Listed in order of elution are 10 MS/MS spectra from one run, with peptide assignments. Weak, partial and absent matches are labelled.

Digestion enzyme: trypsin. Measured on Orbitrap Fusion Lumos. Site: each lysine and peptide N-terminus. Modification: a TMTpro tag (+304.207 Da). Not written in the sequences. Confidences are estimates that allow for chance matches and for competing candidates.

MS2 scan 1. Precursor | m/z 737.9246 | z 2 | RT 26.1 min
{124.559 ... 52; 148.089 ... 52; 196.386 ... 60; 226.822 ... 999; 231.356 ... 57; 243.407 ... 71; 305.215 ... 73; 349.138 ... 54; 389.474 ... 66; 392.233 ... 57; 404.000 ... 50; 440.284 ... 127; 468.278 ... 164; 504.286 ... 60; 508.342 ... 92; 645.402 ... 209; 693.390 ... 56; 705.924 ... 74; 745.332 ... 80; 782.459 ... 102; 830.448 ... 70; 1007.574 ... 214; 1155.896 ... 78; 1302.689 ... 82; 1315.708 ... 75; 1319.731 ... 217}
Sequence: YPQHHGK
Assignment confidence: 0.95
Monoisotopic mass: 1473.8338 Da
Cleavages seen: 4 of 6
Labelled peaks: 305.215 [intact tag], 440.284 [a1], 468.278 [b1], 504.286 [y6²⁺], 508.342 [y2], 645.402 [y3], 693.390 [b3], 782.459 [y4], 830.448 [b4], 1007.574 [y6]

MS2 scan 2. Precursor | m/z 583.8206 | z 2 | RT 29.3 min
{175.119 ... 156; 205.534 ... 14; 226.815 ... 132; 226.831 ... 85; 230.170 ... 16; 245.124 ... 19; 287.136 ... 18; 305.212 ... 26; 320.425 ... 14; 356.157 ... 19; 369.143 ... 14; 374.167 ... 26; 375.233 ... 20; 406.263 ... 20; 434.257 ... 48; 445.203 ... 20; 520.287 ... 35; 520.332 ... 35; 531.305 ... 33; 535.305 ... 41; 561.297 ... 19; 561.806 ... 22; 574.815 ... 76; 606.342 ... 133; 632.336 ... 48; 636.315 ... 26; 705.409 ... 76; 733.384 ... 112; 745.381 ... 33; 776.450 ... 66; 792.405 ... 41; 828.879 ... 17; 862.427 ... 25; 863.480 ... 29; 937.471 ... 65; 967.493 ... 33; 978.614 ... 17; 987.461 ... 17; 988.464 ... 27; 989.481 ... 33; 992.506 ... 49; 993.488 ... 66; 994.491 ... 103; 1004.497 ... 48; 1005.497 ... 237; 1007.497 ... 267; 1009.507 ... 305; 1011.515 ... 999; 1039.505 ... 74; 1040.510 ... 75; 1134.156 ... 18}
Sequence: ETAVASER
Assignment confidence: 0.99
Monoisotopic mass: 1165.6264 Da
Cleavages seen: 7 of 7
Labelled peaks: 175.119 [y1], 287.136 [y2-NH3], 305.212 [intact tag], 374.167 [y3-NH3], 406.263 [a1], 434.257 [b1], 445.203 [y4-NH3], 535.305 [b2], 561.297 [y5], 574.815 [precursor-H2O²⁺], 606.342 [b3], 632.336 [y6], 705.409 [b4], 733.384 [y7], 776.450 [b5], 863.480 [b6]

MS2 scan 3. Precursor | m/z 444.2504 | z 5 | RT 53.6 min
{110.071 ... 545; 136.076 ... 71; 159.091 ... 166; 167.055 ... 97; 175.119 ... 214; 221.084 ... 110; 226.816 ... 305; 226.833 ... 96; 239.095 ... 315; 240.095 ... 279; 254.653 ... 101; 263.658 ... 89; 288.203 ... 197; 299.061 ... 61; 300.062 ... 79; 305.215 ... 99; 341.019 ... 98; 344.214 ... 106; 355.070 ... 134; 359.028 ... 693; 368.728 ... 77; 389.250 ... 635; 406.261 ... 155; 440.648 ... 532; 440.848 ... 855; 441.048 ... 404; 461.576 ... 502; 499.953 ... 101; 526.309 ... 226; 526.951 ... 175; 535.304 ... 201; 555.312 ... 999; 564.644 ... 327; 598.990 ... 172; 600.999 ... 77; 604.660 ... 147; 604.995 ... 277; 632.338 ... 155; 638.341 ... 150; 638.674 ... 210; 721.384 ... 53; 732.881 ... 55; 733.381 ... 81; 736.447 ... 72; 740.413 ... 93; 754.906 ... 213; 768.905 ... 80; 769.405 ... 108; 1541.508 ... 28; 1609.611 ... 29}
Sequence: TEWYREGRVPLHTLR
Assignment confidence: 0.99
Monoisotopic mass: 2216.2139 Da
Cleavages seen: 10 of 14
Labelled peaks: 110.071 [immonium H], 136.076 [immonium Y], 159.091 [immonium W], 175.119 [y1], 254.653 [y4-H2O²⁺], 263.658 [y4²⁺], 288.203 [y2], 305.215 [intact tag], 368.728 [y6²⁺], 389.250 [y3], 406.261 [b1], 440.648 [precursor-H2O⁵⁺], 440.848 [precursor-NH3⁵⁺], 441.048 [precursor-NH3⁵⁺ 13C], 461.576 [b8³⁺], 526.309 [y4], 526.951 [b10³⁺], 535.304 [b2], 564.644 [b11³⁺], 604.660 [y14³⁺], 604.995 [y14³⁺ 13C], 721.384 [b3], 732.881 [b9-NH3²⁺], 733.381 [b9-NH3²⁺ 13C], 736.447 [y6], 740.413 [y12-NH3²⁺]

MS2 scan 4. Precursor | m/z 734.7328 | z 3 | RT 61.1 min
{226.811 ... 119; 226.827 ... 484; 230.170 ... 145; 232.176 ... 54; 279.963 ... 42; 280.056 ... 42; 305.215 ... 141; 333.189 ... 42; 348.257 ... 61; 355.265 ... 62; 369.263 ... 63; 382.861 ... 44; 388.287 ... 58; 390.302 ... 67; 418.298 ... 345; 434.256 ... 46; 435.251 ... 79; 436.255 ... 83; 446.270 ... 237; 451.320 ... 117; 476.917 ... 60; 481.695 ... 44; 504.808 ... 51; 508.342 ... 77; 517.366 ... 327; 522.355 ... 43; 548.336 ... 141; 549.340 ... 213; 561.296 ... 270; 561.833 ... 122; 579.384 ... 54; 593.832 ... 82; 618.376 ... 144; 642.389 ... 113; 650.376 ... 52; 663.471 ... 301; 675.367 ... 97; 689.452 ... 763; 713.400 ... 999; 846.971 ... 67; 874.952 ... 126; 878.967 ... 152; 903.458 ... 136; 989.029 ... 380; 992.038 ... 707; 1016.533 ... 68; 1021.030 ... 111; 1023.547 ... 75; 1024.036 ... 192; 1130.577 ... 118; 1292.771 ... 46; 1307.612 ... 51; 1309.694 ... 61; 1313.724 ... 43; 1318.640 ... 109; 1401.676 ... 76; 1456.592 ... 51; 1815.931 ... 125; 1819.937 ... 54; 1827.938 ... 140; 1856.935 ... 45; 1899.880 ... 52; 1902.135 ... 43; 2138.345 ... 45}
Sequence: KM(ox)GMNIINDDITGR
Assignment confidence: 0.80
Runners-up: KMGM(ox)NIINDDITGR 0.10
Labelled peaks (top candidate): 305.215 [intact tag], 333.189 [y3], 369.263 [b1²⁺], 446.270 [y4], 561.296 [y5], 593.832 [b5²⁺], 650.376 [b6²⁺], 713.400 [precursor-CH4SO³⁺], 878.967 [b10²⁺], 903.458 [y8], 1016.533 [y9], 1130.577 [y10], 1318.640 [y12], 1401.676 [y13-CH4SO]

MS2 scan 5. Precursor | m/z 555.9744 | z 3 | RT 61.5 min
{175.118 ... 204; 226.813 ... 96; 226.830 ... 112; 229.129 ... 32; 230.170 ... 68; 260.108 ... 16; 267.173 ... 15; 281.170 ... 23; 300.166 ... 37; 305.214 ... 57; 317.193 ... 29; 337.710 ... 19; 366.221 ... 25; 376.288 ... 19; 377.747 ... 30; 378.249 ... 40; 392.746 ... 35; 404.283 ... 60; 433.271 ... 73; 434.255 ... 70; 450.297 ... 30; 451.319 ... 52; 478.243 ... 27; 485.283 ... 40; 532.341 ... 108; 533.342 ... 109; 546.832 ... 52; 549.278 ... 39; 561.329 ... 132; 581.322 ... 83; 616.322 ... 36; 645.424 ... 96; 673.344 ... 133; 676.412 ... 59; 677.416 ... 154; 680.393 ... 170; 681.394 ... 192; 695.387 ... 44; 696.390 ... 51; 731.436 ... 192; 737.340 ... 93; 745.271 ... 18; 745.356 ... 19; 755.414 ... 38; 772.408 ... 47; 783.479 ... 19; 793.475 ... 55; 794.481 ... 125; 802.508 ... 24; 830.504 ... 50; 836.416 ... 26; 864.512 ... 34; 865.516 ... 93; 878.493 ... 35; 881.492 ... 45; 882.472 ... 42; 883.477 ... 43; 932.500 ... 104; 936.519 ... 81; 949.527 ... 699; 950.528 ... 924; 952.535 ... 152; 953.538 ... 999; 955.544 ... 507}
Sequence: QQIGVVGMAVM(ox)GR
Assignment confidence: 0.85
Monoisotopic mass: 1664.9027 Da
Cleavages seen: 8 of 12
Labelled peaks: 175.118 [y1], 305.214 [intact tag], 433.271 [b1], 478.243 [y4], 485.283 [y5-CH4SO], 549.278 [y5], 561.329 [b2], 616.322 [y6-CH4SO], 673.344 [y7-CH4SO], 731.436 [b4], 737.340 [y7], 772.408 [y8-CH4SO], 802.508 [a5], 830.504 [b5], 836.416 [y8]

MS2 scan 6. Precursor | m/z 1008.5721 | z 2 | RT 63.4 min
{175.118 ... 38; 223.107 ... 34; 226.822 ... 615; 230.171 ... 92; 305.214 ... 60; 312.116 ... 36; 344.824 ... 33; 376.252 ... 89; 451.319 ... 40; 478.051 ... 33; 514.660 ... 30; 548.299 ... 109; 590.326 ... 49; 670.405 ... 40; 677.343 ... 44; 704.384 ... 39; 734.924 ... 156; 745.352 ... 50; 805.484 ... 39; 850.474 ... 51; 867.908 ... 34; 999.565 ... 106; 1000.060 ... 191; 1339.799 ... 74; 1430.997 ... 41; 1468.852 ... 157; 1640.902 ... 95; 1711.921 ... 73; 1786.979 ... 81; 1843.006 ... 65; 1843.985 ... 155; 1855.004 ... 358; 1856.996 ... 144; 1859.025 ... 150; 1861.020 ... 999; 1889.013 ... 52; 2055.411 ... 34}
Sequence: AGDEGKLFGSIGTR
Assignment confidence: 0.90
Monoisotopic mass: 2015.1297 Da
Cleavages seen: 6 of 13
Labelled peaks: 175.118 [y1], 305.214 [intact tag], 376.252 [b1], 548.299 [b3], 590.326 [y6], 670.405 [y10²⁺], 677.343 [b4], 734.924 [y11²⁺], 850.474 [y8], 999.565 [precursor-H2O²⁺], 1000.060 [precursor-NH3²⁺], 1339.799 [y10], 1468.852 [y11], 1640.902 [y13]

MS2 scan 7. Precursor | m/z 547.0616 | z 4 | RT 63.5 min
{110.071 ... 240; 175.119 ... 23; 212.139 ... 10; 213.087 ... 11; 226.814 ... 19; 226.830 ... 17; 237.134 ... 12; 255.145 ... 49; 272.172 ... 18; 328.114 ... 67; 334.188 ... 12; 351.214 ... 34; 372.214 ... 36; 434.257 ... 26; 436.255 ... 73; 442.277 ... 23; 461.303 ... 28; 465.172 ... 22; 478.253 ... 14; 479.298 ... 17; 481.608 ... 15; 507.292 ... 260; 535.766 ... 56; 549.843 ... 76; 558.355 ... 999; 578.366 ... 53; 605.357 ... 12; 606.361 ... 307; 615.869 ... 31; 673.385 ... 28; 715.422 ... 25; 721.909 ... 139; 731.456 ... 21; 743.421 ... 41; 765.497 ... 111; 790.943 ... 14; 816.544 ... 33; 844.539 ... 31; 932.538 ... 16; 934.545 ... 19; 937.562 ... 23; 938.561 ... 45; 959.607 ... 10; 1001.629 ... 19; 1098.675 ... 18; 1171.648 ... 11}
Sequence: MAVHPDDPPRPILGLPR
Assignment confidence: 0.99
Monoisotopic mass: 2184.2162 Da
Cleavages seen: 12 of 16
Labelled peaks: 110.071 [immonium H], 175.119 [y1], 213.087 [int PD], 237.134 [int VH], 255.145 [y2-NH3], 272.172 [y2], 328.114 [int PDD], 334.188 [int VHP], 351.214 [int PPR], 372.214 [b4²⁺], 436.255 [b1], 442.277 [y4], 461.303 [y8²⁺], 465.172 [int HPDD], 478.253 [b6²⁺], 479.298 [a2], 481.608 [y13³⁺], 507.292 [b2], 535.766 [b7²⁺], 549.843 [y10-NH3²⁺], 558.355 [y10²⁺], 578.366 [a3], 606.361 [b3], 615.869 [y11²⁺], 673.385 [y12²⁺], 715.422 [a4], 721.909 [y13²⁺], 743.421 [b4], 765.497 [y7], 1001.629 [y9-NH3], 1098.675 [y10-NH3]

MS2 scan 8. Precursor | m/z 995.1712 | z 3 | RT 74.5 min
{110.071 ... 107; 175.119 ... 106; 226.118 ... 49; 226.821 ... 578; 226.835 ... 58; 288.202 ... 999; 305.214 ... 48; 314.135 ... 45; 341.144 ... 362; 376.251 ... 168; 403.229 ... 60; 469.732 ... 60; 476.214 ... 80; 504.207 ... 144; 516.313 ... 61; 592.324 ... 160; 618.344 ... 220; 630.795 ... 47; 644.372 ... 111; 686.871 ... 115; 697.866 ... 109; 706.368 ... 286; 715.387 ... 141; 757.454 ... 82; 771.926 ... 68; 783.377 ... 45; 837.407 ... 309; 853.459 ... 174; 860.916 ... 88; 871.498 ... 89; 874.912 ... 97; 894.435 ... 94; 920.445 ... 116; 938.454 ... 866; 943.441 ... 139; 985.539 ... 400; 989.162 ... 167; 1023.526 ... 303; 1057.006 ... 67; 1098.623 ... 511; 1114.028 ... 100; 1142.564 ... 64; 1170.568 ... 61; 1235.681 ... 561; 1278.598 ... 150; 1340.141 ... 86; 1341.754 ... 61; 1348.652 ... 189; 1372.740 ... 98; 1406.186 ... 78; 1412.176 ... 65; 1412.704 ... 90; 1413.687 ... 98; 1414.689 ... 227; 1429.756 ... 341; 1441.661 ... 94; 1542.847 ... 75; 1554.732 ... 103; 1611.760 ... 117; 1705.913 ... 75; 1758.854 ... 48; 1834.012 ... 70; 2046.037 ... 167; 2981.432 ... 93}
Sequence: ASENMTPQDYIGHHLNNLQLDLR
Assignment confidence: 0.99
Monoisotopic mass: 2982.4942 Da
Cleavages seen: 19 of 22
Labelled peaks: 110.071 [immonium H], 175.119 [y1], 226.118 [int PQ], 288.202 [y2], 305.214 [intact tag], 341.144 [int PQD], 376.251 [b1], 403.229 [y3], 504.207 [int PQDY], 516.313 [y4], 592.324 [b3], 618.344 [y10²⁺], 644.372 [y5], 686.871 [y11²⁺], 706.368 [b4], 715.387 [y12²⁺], 757.454 [y6], 771.926 [y13²⁺], 837.407 [b5], 853.459 [y14²⁺], 871.498 [y7], 874.912 [b13²⁺], 920.445 [b6-H2O], 938.454 [b6], 943.441 [b14²⁺], 985.539 [y8], 989.162 [precursor-H2O³⁺], 1023.526 [y17²⁺], 1057.006 [b16²⁺], 1098.623 [y9], 1114.028 [b17²⁺], 1170.568 [b18²⁺], 1235.681 [y10], 1278.598 [b9], 1340.141 [b21-NH3²⁺], 1348.652 [b21²⁺], 1372.740 [y11], 1429.756 [y12], 1441.661 [b10], 1542.847 [y13], 1554.732 [b11], 1611.760 [b12], 1705.913 [y14], 2046.037 [y17]

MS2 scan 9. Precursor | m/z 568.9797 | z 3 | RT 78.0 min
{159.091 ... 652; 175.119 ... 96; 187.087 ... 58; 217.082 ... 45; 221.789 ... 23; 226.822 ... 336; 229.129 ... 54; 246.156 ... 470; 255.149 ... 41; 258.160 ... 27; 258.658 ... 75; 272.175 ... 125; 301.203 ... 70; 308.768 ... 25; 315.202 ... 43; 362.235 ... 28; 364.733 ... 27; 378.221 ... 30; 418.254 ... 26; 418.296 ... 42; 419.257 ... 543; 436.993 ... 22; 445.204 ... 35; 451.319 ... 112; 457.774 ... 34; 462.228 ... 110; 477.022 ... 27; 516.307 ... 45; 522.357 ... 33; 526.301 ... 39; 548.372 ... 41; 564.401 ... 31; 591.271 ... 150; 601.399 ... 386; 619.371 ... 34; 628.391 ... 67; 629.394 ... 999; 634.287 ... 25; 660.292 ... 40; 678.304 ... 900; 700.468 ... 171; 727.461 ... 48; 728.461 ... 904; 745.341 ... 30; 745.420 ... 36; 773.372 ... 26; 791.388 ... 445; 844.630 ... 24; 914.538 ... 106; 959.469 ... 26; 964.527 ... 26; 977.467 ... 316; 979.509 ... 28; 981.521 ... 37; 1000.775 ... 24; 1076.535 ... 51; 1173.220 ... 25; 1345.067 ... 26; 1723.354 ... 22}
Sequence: GGPIVWISETDAR
Assignment confidence: 0.99
Monoisotopic mass: 1703.9167 Da
Cleavages seen: 11 of 12
Labelled peaks: 159.091 [immonium W], 175.119 [y1], 217.082 [int SE], 229.129 [y2-NH3], 246.156 [y2], 362.235 [b1], 419.257 [b2], 445.204 [y4-NH3], 462.228 [y4], 516.307 [b3], 591.271 [y5], 601.399 [a4], 629.394 [b4], 660.292 [y6-H2O], 678.304 [y6], 700.468 [a5], 728.461 [b5], 773.372 [y7-H2O], 791.388 [y7], 914.538 [b6], 977.467 [y8], 1076.535 [y9]

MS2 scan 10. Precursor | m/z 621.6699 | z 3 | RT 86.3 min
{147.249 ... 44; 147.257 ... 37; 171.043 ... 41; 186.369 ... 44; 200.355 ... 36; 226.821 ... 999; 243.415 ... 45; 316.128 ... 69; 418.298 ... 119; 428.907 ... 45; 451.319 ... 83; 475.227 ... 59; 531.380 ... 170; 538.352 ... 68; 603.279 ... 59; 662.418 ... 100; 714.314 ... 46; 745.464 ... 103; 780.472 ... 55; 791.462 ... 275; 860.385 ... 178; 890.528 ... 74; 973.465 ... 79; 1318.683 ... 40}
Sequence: IIMEVLEQQEGNR
Assignment confidence: 0.99
Monoisotopic mass: 1861.9892 Da
Cleavages seen: 8 of 12
Labelled peaks: 418.298 [b1], 475.227 [y4], 531.380 [b2], 603.279 [y5], 662.418 [b3], 714.314 [y6-NH3], 791.462 [b4], 860.385 [y7], 890.528 [b5], 973.465 [y8]